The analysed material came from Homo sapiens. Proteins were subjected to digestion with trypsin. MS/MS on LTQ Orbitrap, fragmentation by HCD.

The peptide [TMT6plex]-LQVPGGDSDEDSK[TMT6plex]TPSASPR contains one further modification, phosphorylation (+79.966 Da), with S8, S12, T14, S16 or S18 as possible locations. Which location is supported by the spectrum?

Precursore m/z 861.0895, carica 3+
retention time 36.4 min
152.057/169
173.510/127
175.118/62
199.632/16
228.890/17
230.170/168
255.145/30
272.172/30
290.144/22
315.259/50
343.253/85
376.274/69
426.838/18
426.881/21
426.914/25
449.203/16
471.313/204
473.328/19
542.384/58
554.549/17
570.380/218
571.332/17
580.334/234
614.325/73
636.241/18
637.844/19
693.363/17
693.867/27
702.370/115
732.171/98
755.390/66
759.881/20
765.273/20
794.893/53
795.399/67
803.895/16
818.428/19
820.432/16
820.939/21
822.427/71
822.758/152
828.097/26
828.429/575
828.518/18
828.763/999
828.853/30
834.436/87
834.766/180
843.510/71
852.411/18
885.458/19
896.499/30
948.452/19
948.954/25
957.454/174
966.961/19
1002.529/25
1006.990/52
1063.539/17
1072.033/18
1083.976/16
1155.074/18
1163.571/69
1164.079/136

Ion(s) y9++ at 580.334, y11++ at 702.370 and y12++ at 759.881: match for S8, no match for S12. It is S8, and not T14, that fits y9++ at 580.334, y11++ at 702.370 and y12++ at 759.881. Supporting ion data: y9++ at 580.334, y6+ at 614.325 and y11++ at 702.370. Fit: S8, not S16. Assigned site S8: [TMT6plex]-LQVPGGDS[Phospho]DEDSK[TMT6plex]TPSASPR.

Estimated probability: 90%
Could also be: [TMT6plex]-LQVPGGDSDEDSK[TMT6plex]T[Phospho]PSASPR (prob. 5%)
Explained peaks for the leading candidate:
175.118,y1+
230.170,whole tag
255.145,y2-NH3+
272.172,y2+
315.259,a1+
343.253,b1+
471.313,b2+
542.384,a3+
570.380,b3+
571.332,y9-H2O++
580.334,y9++
614.325,y6+
637.844,y10++
693.363,y11-H2O++
693.867,y11-H2O++ isotope
702.370,y11++
759.881,y12++
828.429,precursor-H3PO4+++
828.763,precursor-H3PO4+++ isotope
896.499,b7+
957.454,y17-H3PO4++
1006.990,y18-H3PO4++